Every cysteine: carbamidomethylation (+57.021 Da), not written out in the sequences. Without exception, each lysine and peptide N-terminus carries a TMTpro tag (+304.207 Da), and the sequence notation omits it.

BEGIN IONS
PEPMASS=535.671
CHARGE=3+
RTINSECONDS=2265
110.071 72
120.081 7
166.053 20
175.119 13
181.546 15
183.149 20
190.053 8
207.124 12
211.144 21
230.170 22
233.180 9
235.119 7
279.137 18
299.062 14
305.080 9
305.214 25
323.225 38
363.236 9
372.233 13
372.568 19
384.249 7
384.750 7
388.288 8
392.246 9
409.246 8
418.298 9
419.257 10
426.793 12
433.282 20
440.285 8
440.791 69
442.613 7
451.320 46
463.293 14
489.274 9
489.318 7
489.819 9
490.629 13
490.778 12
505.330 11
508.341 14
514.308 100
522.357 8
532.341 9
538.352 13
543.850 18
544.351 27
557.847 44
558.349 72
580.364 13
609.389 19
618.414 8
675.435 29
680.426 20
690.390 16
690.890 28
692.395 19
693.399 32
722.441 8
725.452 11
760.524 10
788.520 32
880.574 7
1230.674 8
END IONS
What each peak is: 451.320 = y1, 538.352 = y2, 609.389 = y3, 680.426 = y4, 409.246 = y5++, 392.246 = b1, 505.330 = b2, 618.414 = b3, 675.435 = b4, 788.520 = b5, 463.293 = b6++, 760.524 = a5, 110.071 = immonium H, 305.214 = tag ion
Match: SILGLHAASK, probability 99%
Chemical formula: C60[13C]14H127N15[15N]4O19 | Calculated mass: 1603.9907 Da | Backbone bonds with an ion: 9 of 9 | Stretches of unproven order: none

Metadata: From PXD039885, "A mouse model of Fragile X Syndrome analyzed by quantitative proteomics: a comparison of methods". The sample material stems from Mus musculus. Experimental condition: material: cerebellum; tmt mix: wild type and Fmr1 knockout. Proteins were cut into peptides with trypsin. Fragmentation by HCD; spectra measured on Orbitrap Eclipse.